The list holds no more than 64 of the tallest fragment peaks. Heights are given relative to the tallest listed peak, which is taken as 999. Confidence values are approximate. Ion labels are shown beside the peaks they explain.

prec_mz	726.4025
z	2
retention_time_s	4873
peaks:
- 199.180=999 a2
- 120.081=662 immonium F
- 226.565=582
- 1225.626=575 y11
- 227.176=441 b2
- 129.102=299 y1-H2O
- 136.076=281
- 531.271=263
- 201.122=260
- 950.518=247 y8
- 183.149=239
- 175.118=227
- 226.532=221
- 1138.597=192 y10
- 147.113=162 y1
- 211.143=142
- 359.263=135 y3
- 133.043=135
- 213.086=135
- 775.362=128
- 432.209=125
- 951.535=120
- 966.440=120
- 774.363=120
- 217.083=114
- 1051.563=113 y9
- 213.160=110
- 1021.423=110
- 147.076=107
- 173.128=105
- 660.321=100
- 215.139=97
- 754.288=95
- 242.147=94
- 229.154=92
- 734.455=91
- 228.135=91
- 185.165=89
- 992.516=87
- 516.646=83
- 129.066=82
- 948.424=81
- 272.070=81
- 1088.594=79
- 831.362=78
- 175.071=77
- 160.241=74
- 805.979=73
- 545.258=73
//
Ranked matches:
- LLSSTTDFDIVIK	very high
Monoisotopic mass: 1450.7919 Da
Precursor error: -1.0 ppm
Cleavages seen: 6 of 12
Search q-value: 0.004
Species: Fervidobacterium pennivorans
Cleavage: one end was not made by the enzyme

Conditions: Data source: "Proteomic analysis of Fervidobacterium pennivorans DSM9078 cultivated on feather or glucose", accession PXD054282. The material is from Fervidobacterium pennivorans DSM 9078. Sample conditions: strain: DSM 9078; genome: CP003260. The digestion used trypsin. The experiment used Orbitrap Exploris 480 as its mass spectrometer.